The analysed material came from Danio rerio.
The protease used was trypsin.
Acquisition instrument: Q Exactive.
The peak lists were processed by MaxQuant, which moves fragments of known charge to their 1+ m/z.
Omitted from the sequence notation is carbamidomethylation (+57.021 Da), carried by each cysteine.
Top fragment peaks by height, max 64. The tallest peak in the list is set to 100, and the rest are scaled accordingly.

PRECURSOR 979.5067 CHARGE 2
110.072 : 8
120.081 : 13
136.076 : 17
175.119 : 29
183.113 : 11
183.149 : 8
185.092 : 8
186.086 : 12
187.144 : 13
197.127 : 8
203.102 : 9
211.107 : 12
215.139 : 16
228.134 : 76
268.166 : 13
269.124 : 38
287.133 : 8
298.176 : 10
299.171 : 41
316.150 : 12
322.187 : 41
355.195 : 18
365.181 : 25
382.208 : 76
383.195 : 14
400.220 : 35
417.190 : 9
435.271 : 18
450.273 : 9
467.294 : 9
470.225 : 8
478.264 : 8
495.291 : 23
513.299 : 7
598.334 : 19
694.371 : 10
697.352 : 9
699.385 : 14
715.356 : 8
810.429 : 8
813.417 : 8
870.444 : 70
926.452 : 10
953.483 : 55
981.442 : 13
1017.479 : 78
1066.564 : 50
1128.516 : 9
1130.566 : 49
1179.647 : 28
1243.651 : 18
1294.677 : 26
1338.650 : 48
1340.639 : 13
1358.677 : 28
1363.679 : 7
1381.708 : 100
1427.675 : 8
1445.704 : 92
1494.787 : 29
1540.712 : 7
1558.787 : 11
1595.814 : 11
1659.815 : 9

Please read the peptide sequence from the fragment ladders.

The uncharged mass of the precursor at m/z 979.5067 (2+) is 1956.999 Da.

y ions, from the C-terminus, starting at water plus a proton (19.018):
y1 175.119: +156.101 = R
y2 322.187: +147.068 = F
y3 435.271: +113.084 = L/I
y4 598.334: +163.063 = Y
y5 699.385: +101.051 = T
y6 813.417: +114.032 = N
y7 870.444: +57.027 = G
y8 1017.479: +147.035 = M(+15.99)
y9 1130.566: +113.087 = L/I
y10 1243.651: +113.085 = L/I
y11 1358.677: +115.026 = D
y12 1445.704: +87.027 = S
y13 1558.787: +113.083 = L/I
From the last y ion to the intact peptide (MH+): 399.22 = unidentified residues

b ions in order from the N-terminus, measured from a proton (1.007):
b2 228.134: +227.127 = a gap that fits A + R, or L/I + N, or Q + V (order open)
b3 299.171: +71.037 = A
b4 400.220: +101.049 = T
b5 513.299: +113.079 = L/I
b7 715.356: +202.057 = a gap that fits D + S (order open)

So far the sequence reads {227.127}ATLSDLLM(+15.99)GNTYLFR, with masses in place of the unread parts. Any L could be I.

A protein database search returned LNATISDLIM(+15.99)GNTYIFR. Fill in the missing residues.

Gap 227.127 -> LN (227.127)
Total: 1956.998 Da calculated, 1956.999 Da from the precursor.

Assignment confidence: firm, 99%
Labelled peaks: 120.08 Imm-F | 136.08 Imm-Y | 175.12 y1 | 186.09 int(NA) | 187.14 int(TI-CO) | 197.13 int(TI-H2O) | 211.11 b2-NH3 | 215.14 int(TI) | 228.13 b2 | 269.12 int(NAT-H2O) | 287.13 int(NAT) | 299.17 b3 | 316.15 int(ISD) | 322.19 y2 | 382.21 b4-H2O | 383.20 b4-NH3 | 400.22 b4 | 435.27 y3 | 495.29 b5-H2O | 513.30 b5 | 598.33 y4 | 697.35 b7-H2O | 699.39 y5 | 715.36 b7 | 810.43 b8-H2O | 813.42 y6 | 870.44 y7 | 953.48 y8-CH4SO | 1017.48 y8 | 1066.56 y9-CH4SO | 1130.57 y9 | 1179.65 y10-CH4SO | 1243.65 y10 | 1294.68 y11-CH4SO | 1358.68 y11 | 1381.71 y12-CH4SO | 1445.70 y12 | 1494.79 y13-CH4SO | 1558.79 y13